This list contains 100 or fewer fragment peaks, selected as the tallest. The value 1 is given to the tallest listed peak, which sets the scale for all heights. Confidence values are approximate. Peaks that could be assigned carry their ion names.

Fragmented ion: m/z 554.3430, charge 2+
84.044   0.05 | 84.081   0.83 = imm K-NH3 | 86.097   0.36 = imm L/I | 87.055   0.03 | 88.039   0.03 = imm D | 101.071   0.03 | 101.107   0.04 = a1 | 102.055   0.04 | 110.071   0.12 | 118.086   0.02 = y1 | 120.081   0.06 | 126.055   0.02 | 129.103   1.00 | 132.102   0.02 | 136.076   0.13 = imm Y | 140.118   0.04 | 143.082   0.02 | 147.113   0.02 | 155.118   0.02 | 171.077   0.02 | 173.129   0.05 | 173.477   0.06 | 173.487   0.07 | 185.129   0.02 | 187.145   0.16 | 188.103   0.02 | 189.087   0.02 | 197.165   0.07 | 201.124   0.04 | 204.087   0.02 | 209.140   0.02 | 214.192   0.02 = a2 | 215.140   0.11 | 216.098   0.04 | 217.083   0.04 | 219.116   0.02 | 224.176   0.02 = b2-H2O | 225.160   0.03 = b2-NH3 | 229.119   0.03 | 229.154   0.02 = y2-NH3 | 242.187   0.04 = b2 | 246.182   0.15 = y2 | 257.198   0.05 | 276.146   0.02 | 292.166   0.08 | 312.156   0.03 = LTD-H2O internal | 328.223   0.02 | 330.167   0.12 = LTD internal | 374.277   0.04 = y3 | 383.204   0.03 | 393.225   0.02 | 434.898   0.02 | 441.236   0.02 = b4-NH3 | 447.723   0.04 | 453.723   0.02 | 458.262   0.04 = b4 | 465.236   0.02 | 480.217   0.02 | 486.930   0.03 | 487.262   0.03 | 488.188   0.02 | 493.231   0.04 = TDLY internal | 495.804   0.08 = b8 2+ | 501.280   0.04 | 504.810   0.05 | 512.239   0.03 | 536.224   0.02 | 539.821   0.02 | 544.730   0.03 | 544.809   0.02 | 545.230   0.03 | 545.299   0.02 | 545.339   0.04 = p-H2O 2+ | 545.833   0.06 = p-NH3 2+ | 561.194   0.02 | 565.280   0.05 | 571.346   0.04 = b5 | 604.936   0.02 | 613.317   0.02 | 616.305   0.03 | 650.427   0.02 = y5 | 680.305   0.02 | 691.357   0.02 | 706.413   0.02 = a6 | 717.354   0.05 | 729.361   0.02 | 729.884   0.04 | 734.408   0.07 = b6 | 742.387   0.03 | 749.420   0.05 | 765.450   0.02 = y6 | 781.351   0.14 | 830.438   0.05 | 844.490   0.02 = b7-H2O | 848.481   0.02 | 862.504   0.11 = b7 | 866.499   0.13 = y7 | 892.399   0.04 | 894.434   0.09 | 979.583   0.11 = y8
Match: KLTDLYKKV
How sure: 0.99
Alternatives: none found
Modifications: none | Formula: C52H90N12O14 | Monoisotopic mass: 1106.6699 Da | Backbone bonds with an ion: 8 of 8 | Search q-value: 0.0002 | Organism: Homo sapiens | Neutral mass: 1106.671 Da | Order not fixed by the main ion series: none
Looks chimeric with: TLITDGM(+15.99)RSV, 2+, precursor 554.79. Ions: b2 215.140, b3 328.223, y5 565.280, y6 680.305, y7 781.351, y8 894.434

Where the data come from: Species: Homo sapiens. The sample: run type: fraction series; strain: SK-N-MC expressing HLA-A*02:01; material: cells; health: Ewing sarcoma; treatment: interferon gamma; dose: 100 IU/mL; time: 24 h; extract: HLA class I peptides (bb7.2 immunoprecipitation); fraction: 6. Enzyme field: none; sample not digested. Tandem mass spectra were obtained on Orbitrap Fusion by means of HCD fragmentation.